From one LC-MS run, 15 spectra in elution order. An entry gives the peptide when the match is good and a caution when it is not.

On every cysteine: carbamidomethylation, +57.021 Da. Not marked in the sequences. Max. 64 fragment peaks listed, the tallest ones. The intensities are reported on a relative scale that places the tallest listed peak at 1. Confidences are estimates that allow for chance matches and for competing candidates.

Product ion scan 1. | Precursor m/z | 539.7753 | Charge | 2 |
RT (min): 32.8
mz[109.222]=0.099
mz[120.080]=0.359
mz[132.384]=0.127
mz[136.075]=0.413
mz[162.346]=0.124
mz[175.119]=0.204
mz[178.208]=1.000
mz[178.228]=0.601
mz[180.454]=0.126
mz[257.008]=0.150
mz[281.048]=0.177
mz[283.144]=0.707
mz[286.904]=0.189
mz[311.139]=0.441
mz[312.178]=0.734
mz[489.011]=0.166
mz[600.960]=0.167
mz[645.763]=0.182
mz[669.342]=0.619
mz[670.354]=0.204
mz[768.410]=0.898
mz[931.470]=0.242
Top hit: FYVK(gg)DHR [99%]
Assignments: 120.080 imm. F | 136.075 imm. Y | 175.119 y1+ | 283.144 a2+ | 311.139 b2+ | 312.178 y2+ | 669.342 y4+ | 768.410 y5+ | 931.470 y6+

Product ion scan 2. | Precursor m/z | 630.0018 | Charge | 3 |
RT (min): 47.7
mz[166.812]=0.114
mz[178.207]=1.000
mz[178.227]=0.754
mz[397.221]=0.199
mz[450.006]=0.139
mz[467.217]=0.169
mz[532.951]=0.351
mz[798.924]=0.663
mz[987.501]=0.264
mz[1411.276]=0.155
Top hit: YKPGK(gg)GGVPAHMFGVTK [60%]
Assignments: 397.221 PGK(gg) internal | 532.951 y15+++ | 798.924 y15++ | 987.501 y9+

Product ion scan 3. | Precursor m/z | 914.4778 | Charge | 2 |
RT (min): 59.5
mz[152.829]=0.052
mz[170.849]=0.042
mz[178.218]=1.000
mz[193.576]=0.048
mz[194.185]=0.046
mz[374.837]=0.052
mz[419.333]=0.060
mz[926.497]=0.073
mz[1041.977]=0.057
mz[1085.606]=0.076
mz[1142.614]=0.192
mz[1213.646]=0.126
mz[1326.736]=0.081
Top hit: LSDADLAGPLQK(gg)ETQK [85%]
Assignments: 1085.606 y8+ | 1142.614 y9+ | 1213.646 y10+ | 1326.736 y11+

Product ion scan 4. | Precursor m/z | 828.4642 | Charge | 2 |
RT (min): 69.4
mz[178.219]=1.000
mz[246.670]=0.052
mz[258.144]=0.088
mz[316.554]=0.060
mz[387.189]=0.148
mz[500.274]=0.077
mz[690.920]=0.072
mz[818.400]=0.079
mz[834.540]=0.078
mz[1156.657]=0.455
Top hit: SLGEIPIVESEIK(gg)K [60%]
Assignments: 258.144 b3+ | 387.189 b4+ | 500.274 b5+ | 1156.657 y9+

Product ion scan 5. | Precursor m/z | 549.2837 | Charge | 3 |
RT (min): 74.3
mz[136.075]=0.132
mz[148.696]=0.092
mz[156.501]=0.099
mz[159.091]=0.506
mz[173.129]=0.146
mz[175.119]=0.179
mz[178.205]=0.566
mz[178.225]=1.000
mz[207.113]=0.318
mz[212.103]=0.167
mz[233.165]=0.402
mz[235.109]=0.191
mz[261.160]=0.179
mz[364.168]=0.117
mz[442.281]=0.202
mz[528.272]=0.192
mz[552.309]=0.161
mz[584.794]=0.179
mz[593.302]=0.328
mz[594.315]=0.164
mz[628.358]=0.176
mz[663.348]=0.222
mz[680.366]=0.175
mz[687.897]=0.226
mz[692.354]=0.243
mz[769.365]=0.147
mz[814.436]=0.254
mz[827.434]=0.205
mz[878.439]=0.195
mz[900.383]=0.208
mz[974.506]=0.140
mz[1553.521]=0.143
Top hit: LFEAPNFFQK(gg)YK [60%]; LFEAPNFFQKYK(gg) [35%]
Too few site-determining ions to place the modification firmly.
Assignments for the first candidate: 136.075 imm. Y | 233.165 a2+ | 261.160 b2+ | 552.309 y3+ | 584.794 y8-NH3++ | 593.302 y8++ | 663.348 y4-NH3+ | 680.366 y4+ | 827.434 y5+ | 974.506 y6+

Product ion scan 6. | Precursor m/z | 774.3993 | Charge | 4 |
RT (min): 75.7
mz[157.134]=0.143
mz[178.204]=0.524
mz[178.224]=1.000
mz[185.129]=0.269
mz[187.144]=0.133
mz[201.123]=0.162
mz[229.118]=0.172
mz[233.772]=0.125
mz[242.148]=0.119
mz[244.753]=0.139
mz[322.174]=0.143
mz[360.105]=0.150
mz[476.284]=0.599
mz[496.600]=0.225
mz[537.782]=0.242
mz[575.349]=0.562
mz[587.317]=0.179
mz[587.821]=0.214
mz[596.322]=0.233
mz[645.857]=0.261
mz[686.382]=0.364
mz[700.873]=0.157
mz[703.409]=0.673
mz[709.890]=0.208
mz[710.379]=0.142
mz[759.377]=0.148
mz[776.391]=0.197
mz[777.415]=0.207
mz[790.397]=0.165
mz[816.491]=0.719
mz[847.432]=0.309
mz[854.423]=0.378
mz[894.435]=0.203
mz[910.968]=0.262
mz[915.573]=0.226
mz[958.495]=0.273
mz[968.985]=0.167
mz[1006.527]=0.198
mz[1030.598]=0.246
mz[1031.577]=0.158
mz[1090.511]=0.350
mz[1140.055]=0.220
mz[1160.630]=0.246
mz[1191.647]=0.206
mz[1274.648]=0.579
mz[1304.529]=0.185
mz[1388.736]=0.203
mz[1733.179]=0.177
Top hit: EVVKHPSVESVVQCEIDEDVIQVSK(gg)K [85%]; EVVKHPSVESVVQCEIDEDVIQVSKK(gg) [10%]
Too few site-determining ions to place the modification firmly.
Assignments for the first candidate: 201.123 a2+ | 229.118 b2+ | 242.148 IQ internal | 360.105 DED internal | 476.284 y3+ | 537.782 b10-H2O++ | 575.349 y4+ | 587.317 b11-H2O++ | 587.821 b11-H2O++ 13C | 596.322 b11++ | 645.857 b12++ | 686.382 y5-NH3+ | 700.873 b13-H2O++ | 703.409 y5+ | 709.890 b13++ | 777.415 b7+ | 816.491 y6+ | 854.423 b15++ | 894.435 y14-NH3++ | 910.968 b16++ | 915.573 y7+ | 1030.598 y8+ | 1090.511 b19++ | 1140.055 b20++ | 1191.647 b11+ | 1274.648 y10+

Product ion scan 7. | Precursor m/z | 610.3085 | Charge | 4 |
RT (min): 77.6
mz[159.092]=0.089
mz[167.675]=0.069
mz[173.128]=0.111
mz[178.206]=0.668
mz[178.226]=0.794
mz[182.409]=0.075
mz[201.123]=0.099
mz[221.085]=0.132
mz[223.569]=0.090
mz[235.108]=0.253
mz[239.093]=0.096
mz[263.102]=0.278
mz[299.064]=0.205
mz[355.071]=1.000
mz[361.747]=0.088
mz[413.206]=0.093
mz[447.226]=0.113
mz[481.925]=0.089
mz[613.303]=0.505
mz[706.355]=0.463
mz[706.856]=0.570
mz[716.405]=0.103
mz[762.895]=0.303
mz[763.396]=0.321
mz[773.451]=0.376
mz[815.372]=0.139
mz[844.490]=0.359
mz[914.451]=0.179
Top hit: K(gg)PVTDCVISVPSFFTDAERR [60%]
Assignments: 413.206 PVTD internal | 613.303 y10++ | 706.355 y12++ | 706.856 y12++ 13C | 762.895 y13++ | 763.396 y13++ 13C | 815.372 b6+ | 914.451 b7+

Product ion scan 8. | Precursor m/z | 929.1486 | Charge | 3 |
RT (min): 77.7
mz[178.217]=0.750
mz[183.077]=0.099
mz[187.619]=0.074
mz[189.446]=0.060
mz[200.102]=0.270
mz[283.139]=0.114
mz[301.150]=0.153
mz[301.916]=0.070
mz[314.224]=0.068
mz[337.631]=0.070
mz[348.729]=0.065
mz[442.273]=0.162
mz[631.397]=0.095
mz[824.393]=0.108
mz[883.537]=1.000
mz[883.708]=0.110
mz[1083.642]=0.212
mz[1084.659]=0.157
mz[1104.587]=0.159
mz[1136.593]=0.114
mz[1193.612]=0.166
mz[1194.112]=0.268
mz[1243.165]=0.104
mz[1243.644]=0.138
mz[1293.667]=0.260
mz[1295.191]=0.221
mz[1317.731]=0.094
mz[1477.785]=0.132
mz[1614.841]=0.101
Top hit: AQTVDTEIAK(gg)HCAYSLPGVALTLGR [90%]
Assignments: 183.077 b2-NH3+ | 200.102 b2+ | 283.139 b3-H2O+ | 301.150 b3+ | 442.273 y9++ | 883.537 y9+ | 1083.642 y11+ | 1193.612 y21++ | 1194.112 y21++ 13C | 1293.667 y23++ | 1477.785 y14+ | 1614.841 y15+

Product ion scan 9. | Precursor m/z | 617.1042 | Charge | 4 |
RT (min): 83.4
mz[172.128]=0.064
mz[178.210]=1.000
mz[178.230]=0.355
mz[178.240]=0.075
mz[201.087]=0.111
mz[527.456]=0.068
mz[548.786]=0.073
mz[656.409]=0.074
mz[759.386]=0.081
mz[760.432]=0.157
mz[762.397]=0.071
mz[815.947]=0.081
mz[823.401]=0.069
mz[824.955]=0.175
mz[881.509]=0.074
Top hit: LKPAFFLESVDAHLQIGPLK(gg)K [55%]; LKPAFFLESVDAHLQIGPLKK(gg) [5%]
Too few site-determining ions to place the modification firmly.
Assignments for the first candidate: 656.409 y5+ | 760.432 y13++ | 815.947 y14-H2O++ | 824.955 y14++ | 881.509 y15++

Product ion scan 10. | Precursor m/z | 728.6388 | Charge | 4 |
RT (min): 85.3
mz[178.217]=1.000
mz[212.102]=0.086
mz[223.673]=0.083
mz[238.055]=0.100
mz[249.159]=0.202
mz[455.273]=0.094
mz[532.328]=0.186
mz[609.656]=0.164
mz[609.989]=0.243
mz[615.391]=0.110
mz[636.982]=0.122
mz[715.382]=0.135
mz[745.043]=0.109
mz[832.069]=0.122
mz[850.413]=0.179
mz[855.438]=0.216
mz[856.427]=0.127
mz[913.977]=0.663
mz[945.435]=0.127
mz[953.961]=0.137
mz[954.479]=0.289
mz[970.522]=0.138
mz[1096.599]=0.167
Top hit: NPYLNLASVLPSVCLSSPASK(gg)TTLHK [60%]
Assignments: 212.102 b2+ | 609.656 y16+++ | 609.989 y16+++ 13C | 715.382 b6+ | 855.438 b8-H2O+ | 856.427 b8-NH3+ | 913.977 y16++ | 970.522 y17++ | 1096.599 y9+

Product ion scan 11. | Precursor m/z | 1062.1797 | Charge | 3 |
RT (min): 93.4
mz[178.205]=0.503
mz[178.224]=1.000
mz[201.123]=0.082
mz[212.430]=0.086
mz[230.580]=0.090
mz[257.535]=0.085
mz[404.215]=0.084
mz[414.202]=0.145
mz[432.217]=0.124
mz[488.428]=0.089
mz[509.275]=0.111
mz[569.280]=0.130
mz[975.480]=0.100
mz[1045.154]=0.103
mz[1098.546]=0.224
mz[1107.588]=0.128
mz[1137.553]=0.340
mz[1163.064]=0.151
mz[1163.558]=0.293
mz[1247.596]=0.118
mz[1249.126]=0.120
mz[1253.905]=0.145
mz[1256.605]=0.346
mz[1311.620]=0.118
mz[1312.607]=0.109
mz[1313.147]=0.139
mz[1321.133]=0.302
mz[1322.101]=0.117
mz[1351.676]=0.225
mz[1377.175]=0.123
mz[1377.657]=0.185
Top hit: SSSGLLEWESK(gg)SDALETLGFLNHYQMK [60%]
Assignments: 404.215 a5+ | 414.202 b5-H2O+ | 432.217 b5+ | 569.280 y4+ | 1098.546 y18++ | 1137.553 y9+ | 1163.064 y19++ | 1163.558 y19++ 13C | 1247.596 y20-NH3++ | 1311.620 y21-H2O++ | 1351.676 y11+ | 1377.175 y22++

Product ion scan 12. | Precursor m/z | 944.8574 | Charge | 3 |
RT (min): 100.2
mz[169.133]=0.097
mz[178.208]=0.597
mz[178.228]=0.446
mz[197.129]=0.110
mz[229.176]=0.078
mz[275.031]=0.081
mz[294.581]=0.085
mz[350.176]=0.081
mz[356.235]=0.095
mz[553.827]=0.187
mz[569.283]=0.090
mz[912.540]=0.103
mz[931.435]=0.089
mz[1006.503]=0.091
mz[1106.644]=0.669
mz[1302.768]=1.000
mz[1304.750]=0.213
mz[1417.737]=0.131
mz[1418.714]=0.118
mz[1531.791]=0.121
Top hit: SK(gg)GAILNISSGSGMLPVPLLTIYSATK [60%]
Assignments: 169.133 PV-CO internal | 197.129 PV internal | 553.827 y10++ | 1106.644 y10+ | 1302.768 y12+

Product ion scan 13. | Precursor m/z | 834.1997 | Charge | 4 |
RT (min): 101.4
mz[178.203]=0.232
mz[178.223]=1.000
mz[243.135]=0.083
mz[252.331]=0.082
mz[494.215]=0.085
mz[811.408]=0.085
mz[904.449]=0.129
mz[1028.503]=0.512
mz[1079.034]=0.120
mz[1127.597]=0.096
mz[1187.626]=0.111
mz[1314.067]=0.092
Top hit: ELLAALQK(gg)VVVPIYCTSFLAVEEDKQQK [60%]
Assignments: 243.135 b2+ | 904.449 y7+ | 1028.503 y17++ | 1127.597 y19++ | 1187.626 y10+

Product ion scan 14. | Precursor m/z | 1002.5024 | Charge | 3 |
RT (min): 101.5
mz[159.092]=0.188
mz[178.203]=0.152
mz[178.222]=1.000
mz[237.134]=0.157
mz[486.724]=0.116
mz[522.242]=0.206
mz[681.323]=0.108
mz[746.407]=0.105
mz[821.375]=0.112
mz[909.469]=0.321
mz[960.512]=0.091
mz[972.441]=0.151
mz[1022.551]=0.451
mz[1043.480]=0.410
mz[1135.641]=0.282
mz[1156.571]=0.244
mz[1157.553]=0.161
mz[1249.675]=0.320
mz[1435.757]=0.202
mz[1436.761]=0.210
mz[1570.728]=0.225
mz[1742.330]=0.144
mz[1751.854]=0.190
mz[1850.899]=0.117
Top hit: VHTVEDYQAIVDAEWNILYDK(gg)LEK [90%]
Assignments: 159.092 imm. W | 237.134 b2+ | 486.724 b8++ | 522.242 b9++ | 681.323 b6+ | 746.407 y5+ | 909.469 y6+ | 972.441 b8+ | 1022.551 y7+ | 1043.480 b9+ | 1135.641 y8+ | 1156.571 b10+ | 1249.675 y9+ | 1435.757 y10+ | 1436.761 y10+ 13C | 1570.728 b14+

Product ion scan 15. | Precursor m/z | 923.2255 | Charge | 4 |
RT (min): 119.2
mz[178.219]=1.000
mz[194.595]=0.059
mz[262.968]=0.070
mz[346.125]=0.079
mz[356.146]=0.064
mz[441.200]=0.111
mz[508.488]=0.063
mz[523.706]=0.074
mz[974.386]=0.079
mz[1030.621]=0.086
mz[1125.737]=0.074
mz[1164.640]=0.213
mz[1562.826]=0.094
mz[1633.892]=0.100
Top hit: ESEILPEMASQFPEEILLASCVSVWK(gg)TAAVLK [55%]; ESEILPEMASQFPEEILLASCVSVWKTAAVLK(gg) [5%]
Too few site-determining ions to place the modification firmly.
Assignments for the first candidate: 346.125 b3+ | 356.146 PEE internal | 441.200 b4-H2O+ | 1030.621 y8+ | 1164.640 y20++ | 1562.826 y13+ | 1633.892 y14+

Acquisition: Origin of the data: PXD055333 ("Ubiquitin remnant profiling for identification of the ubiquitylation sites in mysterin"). In terms of species, the sample is from Homo sapiens. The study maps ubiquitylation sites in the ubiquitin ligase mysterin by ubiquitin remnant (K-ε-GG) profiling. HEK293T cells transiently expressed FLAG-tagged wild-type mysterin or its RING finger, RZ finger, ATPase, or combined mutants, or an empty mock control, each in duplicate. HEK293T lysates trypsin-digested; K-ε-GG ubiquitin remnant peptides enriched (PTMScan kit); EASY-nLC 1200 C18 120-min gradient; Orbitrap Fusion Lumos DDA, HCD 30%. Sample details: strain: HEK293T; material: cells; genotype: mysterin RING finger mutant (H4014N) overexpression; extract: K-ε-GG ubiquitin remnant peptide enrichment. The proteins underwent trypsin digestion. Instrument: Orbitrap Fusion Lumos; fragmentation: HCD.